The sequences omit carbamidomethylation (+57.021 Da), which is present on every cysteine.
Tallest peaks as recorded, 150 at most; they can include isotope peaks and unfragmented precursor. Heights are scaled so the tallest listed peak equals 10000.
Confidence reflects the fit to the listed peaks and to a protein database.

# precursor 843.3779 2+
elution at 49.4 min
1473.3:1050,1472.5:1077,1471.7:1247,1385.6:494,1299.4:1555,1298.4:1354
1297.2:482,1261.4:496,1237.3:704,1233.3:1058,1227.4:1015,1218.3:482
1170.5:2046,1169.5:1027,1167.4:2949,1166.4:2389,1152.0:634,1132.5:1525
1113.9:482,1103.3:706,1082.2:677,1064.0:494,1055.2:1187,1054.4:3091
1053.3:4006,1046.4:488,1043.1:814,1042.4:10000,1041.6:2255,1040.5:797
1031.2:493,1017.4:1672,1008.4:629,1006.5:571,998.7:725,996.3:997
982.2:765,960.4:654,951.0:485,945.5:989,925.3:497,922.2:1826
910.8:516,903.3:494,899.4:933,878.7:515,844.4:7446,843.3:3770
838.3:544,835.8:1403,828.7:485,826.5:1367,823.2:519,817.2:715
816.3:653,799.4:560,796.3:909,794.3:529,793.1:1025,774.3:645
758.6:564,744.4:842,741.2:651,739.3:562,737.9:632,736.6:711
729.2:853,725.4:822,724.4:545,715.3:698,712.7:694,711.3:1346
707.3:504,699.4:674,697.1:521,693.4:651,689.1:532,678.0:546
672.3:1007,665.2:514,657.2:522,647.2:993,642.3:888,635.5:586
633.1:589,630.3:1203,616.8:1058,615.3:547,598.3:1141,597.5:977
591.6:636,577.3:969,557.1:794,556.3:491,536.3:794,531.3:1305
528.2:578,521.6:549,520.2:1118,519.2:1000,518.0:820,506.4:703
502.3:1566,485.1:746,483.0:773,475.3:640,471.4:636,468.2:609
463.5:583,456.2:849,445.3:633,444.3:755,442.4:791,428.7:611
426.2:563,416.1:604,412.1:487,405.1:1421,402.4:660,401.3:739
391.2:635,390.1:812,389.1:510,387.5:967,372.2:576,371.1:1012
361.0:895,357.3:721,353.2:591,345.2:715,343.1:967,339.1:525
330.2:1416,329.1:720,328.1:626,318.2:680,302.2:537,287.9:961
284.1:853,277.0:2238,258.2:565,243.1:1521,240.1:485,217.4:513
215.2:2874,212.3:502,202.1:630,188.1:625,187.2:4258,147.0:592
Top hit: TLSSMIMEDTSGDYK(+8.01) (0.99)
PTMs: a heavy SILAC label on K15
Error: -0.2 ppm
Assigned peaks: 318.2 -> y2 | 577.3 -> y5 | 793.1 -> y7 | 922.2 -> y8 | 1053.3 -> y9 | 1166.4 -> y10 | 1471.7 -> y13 | 215.2 -> b2 | 302.2 -> b3 | 389.1 -> b4 | 520.2 -> b5 | 633.1 -> b6 | 1008.4 -> b9 | 416.1 -> y3-NH3 | 284.1 -> b3-H2O | 371.1 -> b4-H2O | 502.3 -> b5-H2O | 615.3 -> b6-H2O | 187.2 -> a2 | 361.0 -> a4 | 794.3 -> y7 13C | 1054.4 -> y9 13C | 1472.5 -> y13 13C

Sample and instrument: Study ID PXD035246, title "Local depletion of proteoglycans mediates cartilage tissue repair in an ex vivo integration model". The biological source of the sample is Sus scrofa domesticus. Sample conditions: material: articular cartilage explant; medium: SILAC DMEM with 10% dialyzed FBS, heavy arginine and lysine. Enzyme used for proteolysis: trypsin. Acquired on Orbitrap Fusion Lumos with HCD. Fragment tolerance: 0.5 m/z.